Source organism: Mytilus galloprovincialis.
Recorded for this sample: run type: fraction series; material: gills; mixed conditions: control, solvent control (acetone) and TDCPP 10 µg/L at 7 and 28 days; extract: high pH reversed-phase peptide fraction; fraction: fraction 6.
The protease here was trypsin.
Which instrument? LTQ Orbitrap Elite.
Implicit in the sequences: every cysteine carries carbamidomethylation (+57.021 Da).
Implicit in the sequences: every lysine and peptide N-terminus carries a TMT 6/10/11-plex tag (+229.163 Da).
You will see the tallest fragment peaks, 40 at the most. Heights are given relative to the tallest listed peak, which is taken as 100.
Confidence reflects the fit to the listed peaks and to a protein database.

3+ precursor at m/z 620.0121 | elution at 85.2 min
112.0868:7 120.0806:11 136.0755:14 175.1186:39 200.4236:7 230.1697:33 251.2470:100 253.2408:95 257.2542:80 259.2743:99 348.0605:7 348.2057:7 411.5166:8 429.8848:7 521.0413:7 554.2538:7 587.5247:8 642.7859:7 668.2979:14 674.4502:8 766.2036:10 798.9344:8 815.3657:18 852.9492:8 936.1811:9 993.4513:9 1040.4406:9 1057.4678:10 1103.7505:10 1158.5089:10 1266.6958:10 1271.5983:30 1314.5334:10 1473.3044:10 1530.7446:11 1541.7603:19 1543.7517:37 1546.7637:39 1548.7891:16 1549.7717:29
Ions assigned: {"y1": 175.1186, "tag ion": 230.1697, "y10": 1271.5983, "y6": 815.3657, "Imm-Y": 136.0755, "y5": 668.2979, "Imm-F": 120.0806, "y9": 1158.5089, "y8": 1057.4678, "y8-NH3": 1040.4406, "y4": 554.2538, "Imm-R-NH3": 112.0868}
Putative peptide: KLTNQFNYSER, probability 99%
Molecular formula: C77[13C]8H134N20[15N]2O24; Calculated monoisotopic mass: 1857.0150 Da; Share of listed intensity explained: 23%; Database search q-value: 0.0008; Protein match: Dynein intermediate chain 1, axonemal (MGAL_10B006669, A0A8B6GJK9); Measured neutral mass: 1857.014 Da; Order not fixed by the main ion series: N4-Q5, Y8-E10